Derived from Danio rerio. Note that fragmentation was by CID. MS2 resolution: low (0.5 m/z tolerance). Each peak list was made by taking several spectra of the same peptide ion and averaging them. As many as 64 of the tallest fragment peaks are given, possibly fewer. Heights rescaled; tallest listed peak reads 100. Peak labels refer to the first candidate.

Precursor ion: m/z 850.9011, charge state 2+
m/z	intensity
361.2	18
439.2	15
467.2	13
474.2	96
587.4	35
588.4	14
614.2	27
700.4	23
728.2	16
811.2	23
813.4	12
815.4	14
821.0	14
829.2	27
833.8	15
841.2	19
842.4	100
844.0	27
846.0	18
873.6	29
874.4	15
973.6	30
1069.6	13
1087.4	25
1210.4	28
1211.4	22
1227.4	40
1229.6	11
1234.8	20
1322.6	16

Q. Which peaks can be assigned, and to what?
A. {"361.2": "y3 +ADR", "474.2": "y4 +L", "587.4": "y5 +I", "700.4": "y6 +L", "815.4": "y7 +D", "973.6": "y9 +TG", "1087.4": "y10 +N", "1234.8": "y11 +F", "467.2": "b4", "614.2": "b5 +F", "728.2": "b6 +N", "829.2": "b7 +T", "1227.4": "b11", "1069.6": "y10-H2O", "813.4": "y14-H2O(2+)", "811.2": "b7-H2O", "1210.4": "b11-NH3", "1322.6": "b12-H2O", "439.2": "a4", "588.4": "y5+i", "1211.4": "b11-NH3+i"}

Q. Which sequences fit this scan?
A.
  GDMYFNTGDLILADR - near certain, 99%

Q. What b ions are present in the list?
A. b4, b5, b6, b7 and b11.